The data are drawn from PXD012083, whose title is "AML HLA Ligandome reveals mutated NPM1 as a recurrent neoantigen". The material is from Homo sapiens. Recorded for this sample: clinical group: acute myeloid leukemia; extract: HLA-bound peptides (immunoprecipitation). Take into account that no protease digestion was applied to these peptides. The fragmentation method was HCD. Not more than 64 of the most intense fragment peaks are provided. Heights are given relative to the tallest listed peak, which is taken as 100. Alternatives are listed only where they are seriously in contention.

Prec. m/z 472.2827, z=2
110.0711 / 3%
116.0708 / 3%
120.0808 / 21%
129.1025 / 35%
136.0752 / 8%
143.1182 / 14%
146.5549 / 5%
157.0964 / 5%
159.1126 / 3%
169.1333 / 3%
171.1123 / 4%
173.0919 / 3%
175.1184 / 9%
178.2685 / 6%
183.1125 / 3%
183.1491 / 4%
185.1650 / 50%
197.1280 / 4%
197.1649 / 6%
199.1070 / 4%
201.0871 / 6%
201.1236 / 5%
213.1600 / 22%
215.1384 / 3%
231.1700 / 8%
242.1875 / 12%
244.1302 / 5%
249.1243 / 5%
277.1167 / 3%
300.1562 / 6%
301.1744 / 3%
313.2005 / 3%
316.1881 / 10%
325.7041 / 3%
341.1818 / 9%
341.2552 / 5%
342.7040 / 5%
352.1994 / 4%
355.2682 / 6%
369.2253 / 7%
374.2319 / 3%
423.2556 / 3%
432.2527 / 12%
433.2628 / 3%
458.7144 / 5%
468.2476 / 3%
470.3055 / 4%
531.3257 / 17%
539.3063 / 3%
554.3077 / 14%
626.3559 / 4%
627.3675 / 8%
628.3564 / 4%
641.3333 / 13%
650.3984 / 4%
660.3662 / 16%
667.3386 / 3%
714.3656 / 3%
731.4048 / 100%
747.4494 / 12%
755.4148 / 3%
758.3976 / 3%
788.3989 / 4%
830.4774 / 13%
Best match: IVAEVVSAR
Match probability: 65%
Other possibilities: LVAEVEKR (confidence 35%)
More than one sequence is compatible with the scan.
Explained peaks for the first candidate: 175.1184 is y(1) +R; 432.2527 is y(4) +VSA; 531.3257 is y(5) +V; 660.3662 is y(6) +E; 731.4048 is y(7) +A; 830.4774 is y(8) +V; 213.1600 is b(2) +IV; 185.1650 is a(2); 143.1182 is int. VA-CO; 171.1123 is int. VA; 173.0919 is int. AE-CO; 201.0871 is int. AE; 300.1562 is int. VAE